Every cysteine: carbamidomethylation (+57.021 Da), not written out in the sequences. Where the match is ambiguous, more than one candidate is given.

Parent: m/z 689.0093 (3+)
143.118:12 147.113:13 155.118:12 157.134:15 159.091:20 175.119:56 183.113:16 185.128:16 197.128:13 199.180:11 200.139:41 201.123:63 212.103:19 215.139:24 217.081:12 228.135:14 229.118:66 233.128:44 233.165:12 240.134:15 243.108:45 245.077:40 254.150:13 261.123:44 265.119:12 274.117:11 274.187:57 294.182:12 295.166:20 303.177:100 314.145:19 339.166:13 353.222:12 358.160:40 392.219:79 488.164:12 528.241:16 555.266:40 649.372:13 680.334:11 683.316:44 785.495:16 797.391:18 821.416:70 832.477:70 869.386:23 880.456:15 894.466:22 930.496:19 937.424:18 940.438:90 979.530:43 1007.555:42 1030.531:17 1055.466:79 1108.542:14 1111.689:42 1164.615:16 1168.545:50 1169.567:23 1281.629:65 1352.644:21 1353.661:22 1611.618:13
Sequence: IDELNQALIDAWQHDQR
Estimated confidence: confident
Elemental formula: C89H137N27O30
Theoretical neutral mass: 2064.0025 Da
Precursor error: +1.7 ppm
Explained intensity: 48%
Bonds covered: 10 of 16
Order not fixed by the main ion series: I1-D2, L4-A7, A11-W12, H14-D15
Assignments: y2 303.177; y7 940.438; y8 1055.466; b2 229.118; y10 1281.629; a2 201.123; y1 175.119; y9 1168.545; NQ internal 243.108; y5 683.316; LN-28 internal 200.139; DE internal 245.077; y4 555.266; b3 358.160; imm W 159.091; NQA internal 314.145; AL internal 185.128; y8^2+ 528.241; AL-28 internal 157.134; LN internal 228.135; b10-17 1108.542; DE-28 internal 217.081

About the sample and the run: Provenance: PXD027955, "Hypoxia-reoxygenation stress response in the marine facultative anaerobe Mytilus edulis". The sample under study is from Mytilus edulis. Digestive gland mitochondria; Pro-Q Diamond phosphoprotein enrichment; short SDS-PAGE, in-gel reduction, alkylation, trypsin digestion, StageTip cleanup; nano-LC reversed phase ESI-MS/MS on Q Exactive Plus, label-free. Sample conditions: material: digestive gland mitochondria; extract: phosphoprotein enrichment; treatment: hypoxia-reoxygenation (10 min anoxia, 15 min reoxygenation). Proteolytic enzyme: trypsin.